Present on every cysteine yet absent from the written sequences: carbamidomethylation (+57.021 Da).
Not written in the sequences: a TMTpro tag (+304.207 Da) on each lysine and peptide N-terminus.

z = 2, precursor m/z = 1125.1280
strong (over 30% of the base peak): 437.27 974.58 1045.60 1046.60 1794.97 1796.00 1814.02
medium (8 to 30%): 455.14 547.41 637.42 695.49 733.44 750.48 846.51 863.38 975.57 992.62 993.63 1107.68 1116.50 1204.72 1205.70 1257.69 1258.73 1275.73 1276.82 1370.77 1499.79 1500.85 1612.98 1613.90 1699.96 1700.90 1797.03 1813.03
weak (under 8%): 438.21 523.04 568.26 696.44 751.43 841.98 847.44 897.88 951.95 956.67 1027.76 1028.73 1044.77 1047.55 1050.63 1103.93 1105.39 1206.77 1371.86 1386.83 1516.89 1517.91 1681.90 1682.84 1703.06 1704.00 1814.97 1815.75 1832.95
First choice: LEGELQAPDLELSLPAIH (firm, 99%)
Precursor error: +6.2 ppm
Explained intensity: 79%
Cleavages seen: 12 of 17
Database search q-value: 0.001
Peptide ends: one end was not made by the enzyme
Marked peaks:
- y4, 437.27
- y4 13C, 438.21
- b2, 547.41
- y6, 637.42
- b4, 733.44
- y7, 750.48
- y7 13C, 751.43
- b5, 846.51
- b5 13C, 847.44
- b6-H2O, 956.67
- b6, 974.58
- b6 13C, 975.57
- y9, 992.62
- y9 13C, 993.63
- b7, 1045.60
- b7 13C, 1046.60
- y10, 1107.68
- y11, 1204.72
- y11 13C, 1205.70
- b9, 1257.69
- b9 13C, 1258.73
- y12, 1275.73
- y12 13C, 1276.82
- b10, 1370.77
- b10 13C, 1371.86
- y13-NH3, 1386.83
- b11, 1499.79
- b11 13C, 1500.85
- y14, 1516.89
- b12, 1612.98
- b12 13C, 1613.90
- b13-H2O, 1681.90
- b13-NH3, 1682.84
- b13, 1699.96
- b13 13C, 1700.90
- y16, 1703.06
- y16 13C, 1704.00
- b14-H2O, 1794.97
- b14-H2O 13C, 1796.00
- b14, 1813.03

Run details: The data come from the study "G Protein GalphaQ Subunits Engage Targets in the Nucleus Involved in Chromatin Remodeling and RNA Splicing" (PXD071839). This one is from Homo sapiens. Sample conditions: strain: HEK293A; material: cells; extract: streptavidin pulldown of biotinylated proteins; multiplexed conditions: Galphaq(Q209L)-TurboID, Galphaq(wild type)-TurboID, TurboID-CaaX control. Protease used: trypsin. Fragmentation by CID; spectra measured on Orbitrap Fusion. Fragment tolerance: 0.5 m/z.